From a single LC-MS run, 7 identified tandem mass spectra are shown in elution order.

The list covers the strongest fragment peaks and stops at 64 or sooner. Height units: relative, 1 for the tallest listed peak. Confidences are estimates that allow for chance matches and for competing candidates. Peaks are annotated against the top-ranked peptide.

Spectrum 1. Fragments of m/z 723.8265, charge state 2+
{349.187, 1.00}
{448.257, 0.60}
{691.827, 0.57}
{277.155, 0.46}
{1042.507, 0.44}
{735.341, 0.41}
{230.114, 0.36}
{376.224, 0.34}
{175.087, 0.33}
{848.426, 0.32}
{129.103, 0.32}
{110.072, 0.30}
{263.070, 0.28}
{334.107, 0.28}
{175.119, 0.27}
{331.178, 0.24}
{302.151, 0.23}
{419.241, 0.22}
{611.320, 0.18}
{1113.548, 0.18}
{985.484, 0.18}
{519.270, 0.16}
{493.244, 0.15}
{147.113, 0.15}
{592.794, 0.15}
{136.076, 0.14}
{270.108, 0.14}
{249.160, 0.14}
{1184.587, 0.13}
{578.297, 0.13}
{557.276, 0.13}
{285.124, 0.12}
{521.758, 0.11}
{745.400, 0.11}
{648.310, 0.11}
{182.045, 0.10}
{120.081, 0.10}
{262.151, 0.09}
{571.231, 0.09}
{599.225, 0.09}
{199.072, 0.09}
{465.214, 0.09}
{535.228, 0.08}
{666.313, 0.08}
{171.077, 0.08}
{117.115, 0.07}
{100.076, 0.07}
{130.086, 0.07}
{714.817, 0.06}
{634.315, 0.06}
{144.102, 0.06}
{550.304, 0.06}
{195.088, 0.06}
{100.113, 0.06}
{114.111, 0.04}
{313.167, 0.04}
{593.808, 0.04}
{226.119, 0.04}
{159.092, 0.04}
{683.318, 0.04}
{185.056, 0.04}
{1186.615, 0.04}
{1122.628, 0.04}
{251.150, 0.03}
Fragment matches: 691.827 [precursor-CH4SO^2+], 1042.507 [y9], 735.341 [y6], 848.426 [y7], 110.072 [immonium H], 263.070 [b2], 334.107 [b3], 175.119 [y1], 1113.548 [y10], 985.484 [y8], 519.270 [y4], 493.244 [y8^2+], 592.794 [y11^2+], 270.108 [b3-CH4SO], 1184.587 [y11], 557.276 [y10^2+], 521.758 [y9^2+], 648.310 [y5], 262.151 [y2], 571.231 [a6], 599.225 [b6], 199.072 [b2-CH4SO], 535.228 [b6-CH4SO], 666.313 [y12^2+], 714.817 [precursor-H2O^2+], 634.315 [y12-CH4SO^2+], 159.092 [immonium W]
Best match: DM(ox)AAGHLSEAWSR - confident, 99%

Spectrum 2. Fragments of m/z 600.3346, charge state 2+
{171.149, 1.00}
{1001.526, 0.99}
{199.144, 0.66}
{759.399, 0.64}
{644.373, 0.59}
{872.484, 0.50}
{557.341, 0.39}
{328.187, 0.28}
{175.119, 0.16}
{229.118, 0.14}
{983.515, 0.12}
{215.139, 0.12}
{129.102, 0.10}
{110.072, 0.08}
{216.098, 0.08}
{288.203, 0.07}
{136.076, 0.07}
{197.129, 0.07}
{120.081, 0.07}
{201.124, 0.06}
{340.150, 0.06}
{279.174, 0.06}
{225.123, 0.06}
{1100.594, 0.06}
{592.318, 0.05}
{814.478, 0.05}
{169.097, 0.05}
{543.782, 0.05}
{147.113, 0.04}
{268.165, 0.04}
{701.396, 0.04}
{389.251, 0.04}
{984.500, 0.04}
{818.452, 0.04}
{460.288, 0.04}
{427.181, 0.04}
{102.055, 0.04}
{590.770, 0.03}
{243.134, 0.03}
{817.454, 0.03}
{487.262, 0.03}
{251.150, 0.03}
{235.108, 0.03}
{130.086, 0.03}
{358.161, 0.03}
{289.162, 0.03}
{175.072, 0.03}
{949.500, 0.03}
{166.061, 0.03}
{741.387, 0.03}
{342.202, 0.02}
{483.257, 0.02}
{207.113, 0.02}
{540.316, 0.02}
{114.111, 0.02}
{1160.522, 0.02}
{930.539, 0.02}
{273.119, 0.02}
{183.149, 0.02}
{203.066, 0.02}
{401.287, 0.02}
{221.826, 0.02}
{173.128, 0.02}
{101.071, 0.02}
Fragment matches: 171.149 [a2], 1001.526 [y9], 199.144 [b2], 759.399 [y7], 644.373 [y6], 872.484 [y8], 557.341 [y5], 328.187 [b3], 175.119 [y1], 229.118 [internal VE], 983.515 [y9-H2O], 215.139 [internal TL], 288.203 [y2], 197.129 [internal TL-H2O], 201.124 [internal VE-CO], 340.150 [internal ELD-H2O], 279.174 [y5^2+], 225.123 [internal EL-H2O], 1100.594 [y10], 169.097 [internal PA], 389.251 [y3], 984.500 [y9-NH3], 460.288 [y4], 102.055 [immonium E], 243.134 [internal EL], 358.161 [internal ELD], 175.072 [internal DS-CO], 741.387 [y7-H2O], 342.202 [internal VEL], 540.316 [y5-NH3], 203.066 [internal DS]
Best match: VVELDSPATLR - confident, 99%

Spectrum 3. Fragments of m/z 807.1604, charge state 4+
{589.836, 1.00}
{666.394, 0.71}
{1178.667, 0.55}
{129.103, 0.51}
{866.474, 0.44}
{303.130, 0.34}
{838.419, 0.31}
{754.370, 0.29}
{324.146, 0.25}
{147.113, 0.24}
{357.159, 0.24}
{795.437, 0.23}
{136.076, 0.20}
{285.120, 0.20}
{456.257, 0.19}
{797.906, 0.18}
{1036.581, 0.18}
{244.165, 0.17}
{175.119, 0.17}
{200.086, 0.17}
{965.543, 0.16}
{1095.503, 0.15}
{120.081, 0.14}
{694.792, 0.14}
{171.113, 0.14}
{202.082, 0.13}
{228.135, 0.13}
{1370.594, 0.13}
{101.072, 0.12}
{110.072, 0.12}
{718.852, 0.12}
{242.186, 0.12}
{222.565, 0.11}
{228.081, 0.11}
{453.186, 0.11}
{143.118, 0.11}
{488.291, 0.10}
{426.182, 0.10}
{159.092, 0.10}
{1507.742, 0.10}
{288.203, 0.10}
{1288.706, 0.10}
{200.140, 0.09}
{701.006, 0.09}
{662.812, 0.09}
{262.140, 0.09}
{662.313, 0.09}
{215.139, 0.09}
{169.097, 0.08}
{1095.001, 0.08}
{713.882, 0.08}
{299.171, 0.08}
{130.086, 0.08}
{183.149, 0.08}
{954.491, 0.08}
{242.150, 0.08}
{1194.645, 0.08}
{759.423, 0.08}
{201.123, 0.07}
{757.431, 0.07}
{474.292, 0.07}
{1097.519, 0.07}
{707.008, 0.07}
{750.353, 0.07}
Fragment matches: 666.394 [y6], 866.474 [y8], 838.419 [b17^2+], 754.370 [b15^2+], 357.159 [internal PMQ], 795.437 [y7], 456.257 [y4], 1036.581 [y10], 175.119 [y1], 965.543 [y9], 171.113 [b2], 228.135 [b3], 101.072 [immonium Q], 718.852 [b14^2+], 143.118 [a2], 1507.742 [b15], 200.140 [a3], 662.812 [b13^2+ isotope], 662.313 [b13^2+], 299.171 [b4], 242.150 [internal AAV], 1194.645 [y12], 1097.519 [b11]
Best match: LGGAEEERPGTPELAPAPMQSAAVAEPLPSPR - confident, 99%

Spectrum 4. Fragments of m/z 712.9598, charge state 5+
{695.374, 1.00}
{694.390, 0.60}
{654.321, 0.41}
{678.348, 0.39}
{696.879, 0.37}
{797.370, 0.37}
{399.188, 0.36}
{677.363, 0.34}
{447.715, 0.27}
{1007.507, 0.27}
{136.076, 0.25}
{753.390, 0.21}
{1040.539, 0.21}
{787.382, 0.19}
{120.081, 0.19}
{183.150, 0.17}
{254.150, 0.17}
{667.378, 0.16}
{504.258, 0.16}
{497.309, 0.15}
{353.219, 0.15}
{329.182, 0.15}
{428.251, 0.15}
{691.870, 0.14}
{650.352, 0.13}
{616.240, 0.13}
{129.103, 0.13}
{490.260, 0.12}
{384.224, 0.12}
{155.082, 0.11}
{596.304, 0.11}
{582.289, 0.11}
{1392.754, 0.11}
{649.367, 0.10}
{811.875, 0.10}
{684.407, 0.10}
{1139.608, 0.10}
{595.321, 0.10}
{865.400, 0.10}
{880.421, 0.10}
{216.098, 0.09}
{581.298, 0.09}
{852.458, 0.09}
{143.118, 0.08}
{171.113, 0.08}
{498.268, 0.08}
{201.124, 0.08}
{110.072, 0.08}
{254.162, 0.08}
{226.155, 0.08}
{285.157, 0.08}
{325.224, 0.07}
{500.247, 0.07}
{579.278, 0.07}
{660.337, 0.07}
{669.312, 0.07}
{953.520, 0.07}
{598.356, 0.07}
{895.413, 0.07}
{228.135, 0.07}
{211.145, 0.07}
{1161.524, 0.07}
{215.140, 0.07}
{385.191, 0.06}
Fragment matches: 654.321 [y6], 696.879 [y14^2+], 797.370 [b6], 399.188 [b6^2+], 447.715 [b7^2+], 1007.507 [b8], 136.076 [immonium Y], 753.390 [y7], 1040.539 [y10], 254.150 [internal VPG], 504.258 [b8^2+], 353.219 [internal VPGV], 616.240 [internal PGMSEN], 129.103 [y1-H2O], 1392.754 [y14], 811.875 [b14^2+], 1139.608 [y11], 581.298 [b10^2+], 852.458 [y8], 110.072 [immonium H], 254.162 [b2], 669.312 [b5]
Best match: RPHDYQPLPGMSENPSVYVPGVVSTVVPDSAHK picked at isotope +1 - fairly confident, 90%

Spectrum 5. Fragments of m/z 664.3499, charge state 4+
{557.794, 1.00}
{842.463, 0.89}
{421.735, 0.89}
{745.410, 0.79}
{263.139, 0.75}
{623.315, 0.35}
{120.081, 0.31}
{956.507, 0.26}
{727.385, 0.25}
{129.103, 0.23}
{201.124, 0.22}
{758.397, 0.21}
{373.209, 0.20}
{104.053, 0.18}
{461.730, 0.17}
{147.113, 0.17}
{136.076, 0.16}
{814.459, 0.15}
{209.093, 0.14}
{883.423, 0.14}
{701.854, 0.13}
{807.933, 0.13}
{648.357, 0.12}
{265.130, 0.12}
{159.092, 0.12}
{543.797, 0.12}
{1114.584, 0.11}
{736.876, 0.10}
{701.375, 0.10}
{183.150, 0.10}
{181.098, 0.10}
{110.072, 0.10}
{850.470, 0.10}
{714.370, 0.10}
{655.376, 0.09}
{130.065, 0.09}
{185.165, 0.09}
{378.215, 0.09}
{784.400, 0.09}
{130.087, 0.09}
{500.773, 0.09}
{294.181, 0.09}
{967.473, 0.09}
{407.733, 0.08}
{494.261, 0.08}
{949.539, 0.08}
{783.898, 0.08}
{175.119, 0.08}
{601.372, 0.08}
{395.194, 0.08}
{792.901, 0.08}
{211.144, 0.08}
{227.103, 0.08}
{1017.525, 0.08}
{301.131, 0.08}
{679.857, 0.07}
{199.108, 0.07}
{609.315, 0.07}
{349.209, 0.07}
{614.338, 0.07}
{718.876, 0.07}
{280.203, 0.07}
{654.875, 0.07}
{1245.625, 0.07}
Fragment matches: 842.463 [y8], 421.735 [y8^2+], 745.410 [y7], 956.507 [y9], 727.385 [b12^2+], 129.103 [y1-H2O], 201.124 [internal VT], 373.209 [y7^2+], 104.053 [immonium M], 147.113 [y1], 209.093 [b2-H2O], 648.357 [y6], 159.092 [immonium W], 701.375 [internal PPIQQH], 183.150 [internal PL-CO], 110.072 [immonium H], 784.400 [b13-H2O^2+ isotope], 130.087 [y1-NH3], 494.261 [internal PPAEV], 783.898 [b13-H2O^2+], 395.194 [internal PPAE], 792.901 [b13^2+], 211.144 [internal PL], 227.103 [b2], 301.131 [internal WN], 199.108 [a2], 349.209 [y3], 718.876 [b12-NH3^2+], 1245.625 [b22-NH3^2+]
Best match: EPLPPIQQHIWNMLNPPAEVTTK picked at isotope +1 - fairly confident, 90%

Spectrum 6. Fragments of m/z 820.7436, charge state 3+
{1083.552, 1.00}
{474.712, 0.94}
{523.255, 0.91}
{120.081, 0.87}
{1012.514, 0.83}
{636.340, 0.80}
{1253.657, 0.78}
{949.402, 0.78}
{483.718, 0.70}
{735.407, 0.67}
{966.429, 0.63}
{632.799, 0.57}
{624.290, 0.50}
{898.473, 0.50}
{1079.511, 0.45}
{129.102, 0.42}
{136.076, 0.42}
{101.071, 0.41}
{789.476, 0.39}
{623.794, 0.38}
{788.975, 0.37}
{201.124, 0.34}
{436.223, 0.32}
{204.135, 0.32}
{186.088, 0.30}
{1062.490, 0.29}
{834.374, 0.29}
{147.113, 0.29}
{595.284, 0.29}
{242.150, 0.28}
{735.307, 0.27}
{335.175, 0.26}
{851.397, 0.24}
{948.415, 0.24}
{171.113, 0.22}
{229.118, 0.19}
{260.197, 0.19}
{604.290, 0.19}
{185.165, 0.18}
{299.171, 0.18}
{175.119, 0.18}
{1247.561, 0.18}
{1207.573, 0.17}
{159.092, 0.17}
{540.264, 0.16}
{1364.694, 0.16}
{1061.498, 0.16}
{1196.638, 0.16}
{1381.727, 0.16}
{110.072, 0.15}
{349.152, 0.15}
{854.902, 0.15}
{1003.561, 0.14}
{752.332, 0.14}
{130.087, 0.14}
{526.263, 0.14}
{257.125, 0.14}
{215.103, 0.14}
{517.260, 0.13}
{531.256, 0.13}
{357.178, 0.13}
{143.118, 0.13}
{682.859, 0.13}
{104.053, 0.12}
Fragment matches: 1083.552 [y10], 474.712 [b9-H2O^2+], 523.255 [y5], 1012.514 [y9], 636.340 [y6], 1253.657 [y12], 949.402 [b9-NH3], 483.718 [b9^2+], 735.407 [y7], 966.429 [b9], 632.799 [b12^2+], 624.290 [b12-NH3^2+], 898.473 [y8], 1079.511 [b10], 129.102 [y1-H2O], 136.076 [immonium Y], 101.071 [a1], 623.794 [b12-H2O^2+], 201.124 [internal IS], 436.223 [y4], 204.135 [y2], 186.088 [internal QG], 1062.490 [b10-NH3], 834.374 [b8-NH3], 147.113 [y1], 595.284 [b11-H2O^2+], 242.150 [internal IQ], 735.307 [b7-NH3], 335.175 [y3], 851.397 [b8], 948.415 [b9-H2O], 171.113 [internal AV], 229.118 [internal DI], 604.290 [b11^2+], 299.171 [internal IQG], 1247.561 [b12-NH3], 1207.573 [b11], 540.264 [b10^2+], 1364.694 [y13-NH3], 1061.498 [b10-H2O], 1196.638 [y11], 1381.727 [y13], 110.072 [immonium H], 349.152 [internal ANY], 854.902 [b16-NH3^2+], 752.332 [b7], 130.087 [y1-NH3], 257.125 [b2], 215.103 [internal VD], 531.256 [b10-H2O^2+], 357.178 [internal DIQ], 143.118 [internal AV-CO], 104.053 [immonium M]
Best match: QQAEHSAVDIQGLANYVISTMGK - confident, 99%

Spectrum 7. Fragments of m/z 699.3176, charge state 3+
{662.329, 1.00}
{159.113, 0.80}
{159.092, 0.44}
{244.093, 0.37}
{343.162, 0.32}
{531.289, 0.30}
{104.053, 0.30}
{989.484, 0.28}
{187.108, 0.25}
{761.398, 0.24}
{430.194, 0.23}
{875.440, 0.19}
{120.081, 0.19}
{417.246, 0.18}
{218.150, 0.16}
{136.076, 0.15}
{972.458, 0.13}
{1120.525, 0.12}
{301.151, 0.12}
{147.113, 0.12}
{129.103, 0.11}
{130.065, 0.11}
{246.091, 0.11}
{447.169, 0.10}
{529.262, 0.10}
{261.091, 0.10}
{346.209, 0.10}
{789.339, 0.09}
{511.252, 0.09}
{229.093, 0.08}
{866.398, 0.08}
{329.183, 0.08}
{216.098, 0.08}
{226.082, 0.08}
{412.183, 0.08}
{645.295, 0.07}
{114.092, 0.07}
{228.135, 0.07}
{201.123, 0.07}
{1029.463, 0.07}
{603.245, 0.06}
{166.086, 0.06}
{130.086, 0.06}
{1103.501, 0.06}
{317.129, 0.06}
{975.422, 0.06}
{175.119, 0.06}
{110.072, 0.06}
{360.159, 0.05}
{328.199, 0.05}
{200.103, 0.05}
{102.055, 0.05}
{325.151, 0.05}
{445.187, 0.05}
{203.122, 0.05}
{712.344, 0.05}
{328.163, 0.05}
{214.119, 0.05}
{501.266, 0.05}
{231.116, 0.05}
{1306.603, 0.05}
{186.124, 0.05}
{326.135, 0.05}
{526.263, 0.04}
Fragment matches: 662.329 [y6], 159.113 [a2], 159.092 [immonium W], 244.093 [internal NE], 343.162 [internal VNE], 531.289 [y5], 104.053 [immonium M], 989.484 [y9], 187.108 [b2], 761.398 [y7], 430.194 [b4], 875.440 [y8], 417.246 [y4], 218.150 [y2], 972.458 [y9-NH3], 1120.525 [y10], 301.151 [b3], 147.113 [y1], 129.103 [y1-H2O], 246.091 [internal MN], 447.169 [internal MEW], 529.262 [b5], 261.091 [internal ME], 346.209 [y3], 789.339 [b7], 511.252 [b5-H2O], 229.093 [internal NN], 329.183 [y3-NH3], 216.098 [internal NE-CO], 226.082 [internal NE-H2O], 412.183 [b4-H2O], 201.123 [y2-NH3], 130.086 [y1-NH3], 1103.501 [y10-NH3], 317.129 [internal MNA], 975.422 [b8], 360.159 [internal EVM], 328.199 [y3-H2O], 200.103 [internal AQ], 102.055 [immonium E], 325.151 [internal VNE-H2O], 445.187 [internal MNAQ], 203.122 [internal VM-CO], 328.163 [internal NNV], 214.119 [internal VN], 501.266 [a5], 231.116 [internal VM], 1306.603 [y11], 186.124 [internal VN-CO]
Best match: SVNEVMEWMNNVMNAQAK picked at isotope +1 - fairly confident, 90%

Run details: Organism(s): Homo sapiens. The sample: material: kidney tissue; method: LC-MS/MS, Q Exactive HF. Digestion enzyme: trypsin. The technique used to fragment the peptides was HCD.